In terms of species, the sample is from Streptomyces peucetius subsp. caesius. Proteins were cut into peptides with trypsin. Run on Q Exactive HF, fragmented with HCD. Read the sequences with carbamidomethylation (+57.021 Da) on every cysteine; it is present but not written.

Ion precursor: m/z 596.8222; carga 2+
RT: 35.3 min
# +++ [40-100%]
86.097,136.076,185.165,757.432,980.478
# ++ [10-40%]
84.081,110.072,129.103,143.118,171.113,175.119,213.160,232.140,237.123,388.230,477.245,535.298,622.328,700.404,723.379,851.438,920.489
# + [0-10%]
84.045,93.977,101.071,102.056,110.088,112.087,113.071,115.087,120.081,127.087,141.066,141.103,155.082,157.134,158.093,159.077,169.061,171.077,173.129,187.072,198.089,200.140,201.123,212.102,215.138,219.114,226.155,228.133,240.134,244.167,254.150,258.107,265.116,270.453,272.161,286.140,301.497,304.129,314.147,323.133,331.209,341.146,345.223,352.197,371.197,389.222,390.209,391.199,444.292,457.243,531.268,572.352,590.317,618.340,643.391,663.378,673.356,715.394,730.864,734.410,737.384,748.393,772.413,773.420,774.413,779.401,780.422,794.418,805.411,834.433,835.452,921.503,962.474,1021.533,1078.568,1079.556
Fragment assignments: y1+ +R 175.12 | y3+ +GV 331.21 | y4+ +G 388.23 | y5+ +F 535.30 | y6+ +S 622.33 | y7+ +T 723.38 | y8+ +A 794.42 | y9+ +G 851.44 | y10+ +E 980.48 | y11+ +V 1079.56 | b2+ +LV 213.16 | b8+ 805.41 | y1-NH3+ 158.09 | y10-H2O+ 962.47 | y11-H2O++ 531.27 | a2+ 185.17 | internal-EG-CO 159.08 | internal-EG-H2O 169.06 | internal-EG 187.07 | internal-EGA 258.11 | internal-VEG 286.14 | immonium E-H2O 84.05 | immonium L/I 86.10 | immonium E 102.06 | immonium R-NH3 112.09 | immonium F 120.08
Leading candidate: LVEGATSFGGVR [0.99]
Theoretical neutral mass: 1191.6248 Da
Mass error: +4.2 ppm
Explained intensity: 48%
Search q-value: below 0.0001
Measured neutral mass: 1191.630 Da
Stretches of unproven order: G10-V11
Probable co-eluting peptide: ITHFVAGVGTGGTISGTGR/3 at m/z 596.66, with b2+ 215.14 | y2+ 232.14 | b3+ 352.20 | y4+ 390.21 | y5+ 477.25 | y8+ 748.39